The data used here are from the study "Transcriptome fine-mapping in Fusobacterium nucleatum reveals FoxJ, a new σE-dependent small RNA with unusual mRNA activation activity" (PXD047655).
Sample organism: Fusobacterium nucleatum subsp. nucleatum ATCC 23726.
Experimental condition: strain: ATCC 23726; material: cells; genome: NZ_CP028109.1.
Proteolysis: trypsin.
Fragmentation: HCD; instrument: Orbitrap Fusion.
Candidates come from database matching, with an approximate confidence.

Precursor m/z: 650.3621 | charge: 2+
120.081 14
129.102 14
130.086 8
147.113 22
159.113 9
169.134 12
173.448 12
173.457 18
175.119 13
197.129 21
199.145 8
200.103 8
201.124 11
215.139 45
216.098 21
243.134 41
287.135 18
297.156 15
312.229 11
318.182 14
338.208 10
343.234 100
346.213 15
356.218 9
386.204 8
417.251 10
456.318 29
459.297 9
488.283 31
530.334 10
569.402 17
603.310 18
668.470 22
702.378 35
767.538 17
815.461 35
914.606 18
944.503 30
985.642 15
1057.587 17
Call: ELLEIVDLAER
Match confidence: firm
Precursor error: +1.1 ppm; Intensity explained: 38%; Bonds covered: 7 of 10; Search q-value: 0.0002; From protein: ABC transporter, ATP-binding protein (lolD, D5RAJ1); Position in protein: 129-139; Order not shown by the fragments: E1-L2, L8-E10
Identified fragments:
120.081 14 ?
129.102 14 ?
130.086 8 ?
147.113 22 ?
159.113 9 ?
169.134 12 ?
173.448 12 ?
173.457 18 ?
175.119 13 y1+
197.129 21 ?
199.145 8 ?
200.103 8 ?
201.124 11 ?
215.139 45 a2+
216.098 21 ?
243.134 41 b2+
287.135 18 y2-NH3+
297.156 15 ?
312.229 11 ?
318.182 14 ?
338.208 10 b3-H2O+
343.234 100 ?
346.213 15 ?
356.218 9 b3+
386.204 8 ?
417.251 10 ?
456.318 29 ?
459.297 9 ?
488.283 31 y4+
530.334 10 ?
569.402 17 ?
603.310 18 y5+
668.470 22 ?
702.378 35 y6+
767.538 17 ?
815.461 35 y7+
914.606 18 ?
944.503 30 y8+
985.642 15 ?
1057.587 17 y9+